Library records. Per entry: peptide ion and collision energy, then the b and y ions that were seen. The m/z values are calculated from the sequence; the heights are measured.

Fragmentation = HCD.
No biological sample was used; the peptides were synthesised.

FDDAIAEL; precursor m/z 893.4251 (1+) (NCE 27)
261.145 30 y2
263.103 60 b2
332.182 40 y3
378.130 470 b3
445.266 40 y4
449.167 999 b4
562.251 230 b5
633.288 130 b6
762.330 80 b7

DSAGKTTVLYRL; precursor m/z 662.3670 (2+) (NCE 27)
203.066 80 b2
274.103 50 b3
288.203 80 y2
331.125 130 b4
451.266 160 y3
459.220 120 b5
497.308 140 y8++
525.819 280 y9++
560.267 160 b6
561.338 360 y10++
564.350 270 y4
596.820 240 b11++
604.854 669 y11++
661.315 50 b7
663.419 170 y5
760.384 70 b8
764.466 420 y6
865.514 999 y7
873.468 50 b9
993.609 100 y8
1036.531 20 b10
1050.631 170 y9
1121.668 40 y10

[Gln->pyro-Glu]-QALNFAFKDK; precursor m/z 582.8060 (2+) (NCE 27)
147.113 220 y1
183.076 30 b2
262.140 390 y2
296.160 240 b3
378.208 40 y6++
390.235 290 y3
410.203 500 b4
435.229 400 y7++
491.771 330 y8++
527.290 30 y9++
537.303 500 y4
557.272 759 b5
608.340 999 y5
628.309 270 b6
755.409 639 y6
775.377 30 b7
869.452 340 y7
982.536 20 y8
1018.499 200 b9

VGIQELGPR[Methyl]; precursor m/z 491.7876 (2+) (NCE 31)
157.097 100 b2
189.135 50 y1
228.650 30 y4++
270.181 100 b3
286.187 110 y2
343.209 579 y3
357.201 80 y6++
398.240 40 b4
413.743 50 y7++
456.293 500 y4
527.282 40 b5
585.336 769 y5
640.366 10 b6
713.394 999 y6
826.478 100 y7
883.500 460 y8

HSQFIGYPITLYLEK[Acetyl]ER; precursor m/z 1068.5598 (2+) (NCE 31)
175.119 60 y1
225.098 260 b2
353.157 130 b3
474.267 80 y3
500.225 270 b4
603.310 30 y4
613.309 180 b5
670.331 110 b6
716.394 30 y5
833.394 190 b7
879.457 60 y6
992.541 60 y7
1043.531 20 b9
1093.589 100 y8
1206.673 40 y9
1303.726 999 y10
1466.789 130 y11
1523.810 539 y12
1636.895 160 y13
1783.963 90 y14
1912.021 30 y15

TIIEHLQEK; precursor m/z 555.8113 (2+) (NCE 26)
147.113 60 y1
215.139 450 b2
276.155 50 y2
327.682 40 y5++
328.223 70 b3
392.203 30 y6++
404.214 50 y3
448.745 609 y7++
457.266 30 b4
505.287 110 y8++
517.298 100 y4
594.325 40 b5
654.357 240 y5
707.409 40 b6
783.400 400 y6
835.467 40 b7
896.484 999 y7
964.510 70 b8
1009.568 20 y8

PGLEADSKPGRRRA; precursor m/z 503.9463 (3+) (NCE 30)
155.081 310 b2
268.166 138 b3
397.208 103 b4
464.283 482 y8++
468.245 34 b5
521.797 103 y9++
557.315 310 y10++
583.272 103 b6
621.837 448 y11++
678.379 344 y12++
706.889 999 y13++

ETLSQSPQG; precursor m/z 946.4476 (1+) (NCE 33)
204.098 80 y2
231.098 40 b2
301.151 999 y3
388.183 300 y4
431.214 40 b4
559.272 30 b5
646.304 110 b6

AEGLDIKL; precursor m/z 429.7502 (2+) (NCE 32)
132.102 260 y1
201.087 679 b2
258.108 230 b3
260.197 999 y2
373.281 330 y3
486.219 30 b5
488.308 260 y4
601.392 50 y5
658.413 639 y6
787.456 120 y7

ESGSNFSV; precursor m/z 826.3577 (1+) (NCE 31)
205.118 432 y2
217.082 297 b2
274.103 297 b3
352.187 486 y3
361.135 567 b4
475.178 999 b5
622.247 783 b6
709.279 324 b7